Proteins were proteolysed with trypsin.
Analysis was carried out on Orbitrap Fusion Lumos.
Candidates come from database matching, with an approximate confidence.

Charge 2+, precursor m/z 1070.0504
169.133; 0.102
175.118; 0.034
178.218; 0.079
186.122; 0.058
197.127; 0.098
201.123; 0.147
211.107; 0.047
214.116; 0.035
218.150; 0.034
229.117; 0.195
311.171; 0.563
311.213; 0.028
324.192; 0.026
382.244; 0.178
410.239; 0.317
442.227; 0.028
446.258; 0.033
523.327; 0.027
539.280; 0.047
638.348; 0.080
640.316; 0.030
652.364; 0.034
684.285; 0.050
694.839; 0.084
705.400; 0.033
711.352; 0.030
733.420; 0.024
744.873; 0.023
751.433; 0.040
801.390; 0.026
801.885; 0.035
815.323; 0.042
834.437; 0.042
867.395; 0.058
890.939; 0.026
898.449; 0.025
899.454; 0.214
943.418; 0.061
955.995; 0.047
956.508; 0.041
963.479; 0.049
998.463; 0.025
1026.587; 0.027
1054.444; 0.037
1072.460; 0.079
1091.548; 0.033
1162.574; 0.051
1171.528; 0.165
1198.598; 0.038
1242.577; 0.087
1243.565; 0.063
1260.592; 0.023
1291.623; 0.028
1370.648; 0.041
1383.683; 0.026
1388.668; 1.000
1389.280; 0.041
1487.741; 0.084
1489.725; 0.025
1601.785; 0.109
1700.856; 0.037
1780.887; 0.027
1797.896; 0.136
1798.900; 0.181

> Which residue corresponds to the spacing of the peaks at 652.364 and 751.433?
The two peaks differ by 99.069; this matches valine (V), residue mass 99.068.

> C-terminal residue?
Lysine, written K.

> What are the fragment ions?
169.133 = internal PV-CO | 186.122 = internal VN-CO | 197.127 = internal PV | 201.123 = a2 | 211.107 = b2-H2O | 214.116 = internal VN | 218.150 = y2 | 229.117 = b2 | 311.171 = internal PVN | 324.192 = b3-H2O | 410.239 = internal PVNV | 446.258 = y4 | 652.364 = b6 | 684.285 = internal PEAQEE | 694.839 = y12++ | 705.400 = y6 | 733.420 = b7-H2O | 751.433 = b7 | 801.390 = y14++ | 834.437 = y7 | 890.939 = y16-NH3++ | 899.454 = y16++ | 955.995 = y17++ | 963.479 = y8 | 1091.548 = y9 | 1162.574 = y10 | 1291.623 = y11 | 1370.648 = y12-H2O | 1388.668 = y12 | 1487.741 = y13 | 1601.785 = y14 | 1700.856 = y15 | 1780.887 = y16-NH3 | 1797.896 = y16 | 1798.900 = y16 isotope

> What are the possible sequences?
  EVIPVNVPEAQEEMKEVAK (99%)

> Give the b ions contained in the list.
b2, b6 and b7.

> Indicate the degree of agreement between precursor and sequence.
Since the calculated m/z is 1070.0537, the error works out to -3.1 ppm.